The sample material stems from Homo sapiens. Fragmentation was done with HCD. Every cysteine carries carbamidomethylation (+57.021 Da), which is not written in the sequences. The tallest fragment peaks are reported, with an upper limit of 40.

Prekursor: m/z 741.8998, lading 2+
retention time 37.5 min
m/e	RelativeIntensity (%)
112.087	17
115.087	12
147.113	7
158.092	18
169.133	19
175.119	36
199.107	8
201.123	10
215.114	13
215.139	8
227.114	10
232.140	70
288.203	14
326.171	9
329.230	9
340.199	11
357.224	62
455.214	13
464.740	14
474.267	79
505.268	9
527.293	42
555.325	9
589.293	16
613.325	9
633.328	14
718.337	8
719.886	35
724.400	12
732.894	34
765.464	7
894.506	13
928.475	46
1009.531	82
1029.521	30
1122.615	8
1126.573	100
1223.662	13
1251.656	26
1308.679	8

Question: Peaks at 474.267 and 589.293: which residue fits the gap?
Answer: They sit 115.026 apart, and that matches aspartate (D) (residue mass 115.027).

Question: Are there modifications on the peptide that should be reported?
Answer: No reportable modification.

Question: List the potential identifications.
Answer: LSRPTPLEDLEGR
Conf.: 0.99

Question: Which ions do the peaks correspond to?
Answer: 112.087 -> imm. R-NH3 | 158.092 -> y1-NH3 | 175.119 -> y1 | 199.107 -> internal-PT | 201.123 -> b2 | 215.114 -> y2-NH3 | 232.140 -> y2 | 329.230 -> a3 | 340.199 -> b3-NH3 | 357.224 -> b3 | 455.214 -> internal-PLED | 464.740 -> y8 2+ | 474.267 -> y4 | 505.268 -> b9 2+ | 555.325 -> b5 | 589.293 -> y5 | 633.328 -> y11-NH3 2+ | 718.337 -> y6 | 732.894 -> p-H2O 2+ | 765.464 -> b7 | 894.506 -> b8 | 928.475 -> y8 | 1009.531 -> b9 | 1029.521 -> y9 | 1122.615 -> b10 | 1126.573 -> y10 | 1223.662 -> a11 | 1251.656 -> b11 | 1308.679 -> b12

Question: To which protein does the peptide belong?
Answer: Envoplakin (EVPL, Q92817), residues 553 to 565.

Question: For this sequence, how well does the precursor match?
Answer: +0.8 ppm, based on a calculated m/z of 741.8992.

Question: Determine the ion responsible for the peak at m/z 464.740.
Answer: The ion at m/z 464.740 is y8 2+, corresponding to the last 8 residues (PLEDLEGR), charge 2+.